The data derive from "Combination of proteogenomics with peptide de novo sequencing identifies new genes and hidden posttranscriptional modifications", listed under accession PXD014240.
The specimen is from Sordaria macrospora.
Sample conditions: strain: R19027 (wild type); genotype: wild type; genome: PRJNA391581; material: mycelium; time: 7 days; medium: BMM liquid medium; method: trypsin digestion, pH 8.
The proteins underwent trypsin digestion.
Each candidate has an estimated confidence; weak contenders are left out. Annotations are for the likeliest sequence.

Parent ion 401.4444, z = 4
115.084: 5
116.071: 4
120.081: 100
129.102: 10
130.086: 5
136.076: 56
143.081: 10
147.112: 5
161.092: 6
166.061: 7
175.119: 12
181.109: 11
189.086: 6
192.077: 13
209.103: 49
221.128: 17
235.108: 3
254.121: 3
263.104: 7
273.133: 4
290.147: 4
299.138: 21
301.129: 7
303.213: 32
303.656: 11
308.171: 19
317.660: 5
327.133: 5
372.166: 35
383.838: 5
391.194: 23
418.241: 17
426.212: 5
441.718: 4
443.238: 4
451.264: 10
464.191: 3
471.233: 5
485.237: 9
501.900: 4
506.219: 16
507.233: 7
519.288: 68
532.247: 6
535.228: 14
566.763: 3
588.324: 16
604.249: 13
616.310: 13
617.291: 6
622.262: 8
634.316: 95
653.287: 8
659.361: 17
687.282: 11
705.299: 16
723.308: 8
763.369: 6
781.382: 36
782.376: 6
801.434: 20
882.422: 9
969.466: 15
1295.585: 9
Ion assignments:
- y1, 147.112
- y2, 303.213
- y3, 418.241
- y4, 519.288
- y5, 634.316
- y5^2, 317.660
- y6, 781.382
- y6^2, 391.194
- y7, 882.422
- y7^2, 441.718
- y8^2, 485.237
- y9^2, 566.763
- y10, 1295.585
- y12^3, 501.900
- b3, 308.171
- b4, 471.233
- y1-H2O, 129.102
- y1-NH3, 130.086
- y5-H2O, 616.310
- y5-NH3, 617.291
- y6-H2O, 763.369
- a4, 443.238
- internal-ST-CO, 161.092
- internal-AH-CO, 181.109
- internal-ST, 189.086
- internal-AH, 209.103
- internal-FD-CO, 235.108
- internal-FD, 263.104
- internal-HY-CO, 273.133
- internal-YY-CO, 299.138
- internal-HY, 301.129
- internal-YY, 327.133
- internal-AHY, 372.166
- internal-HYY, 464.191
- internal-AHYY, 535.228
- imm F, 120.081
- imm Y, 136.076
Candidates:
1. VAHYYSTFDTDRK [99%]
Molecular formula: C72H103N19O23; Calculated monoisotopic mass: 1601.7474 Da; Error: +0.7 ppm; Share of listed intensity explained: 72%; Cleavages seen: 11 of 12; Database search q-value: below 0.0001; Source protein: Nuclear transport factor 2 (SMACR_03394, A0A8S8ZU32); Residues: 13-25; Precursor neutral mass: 1601.748 Da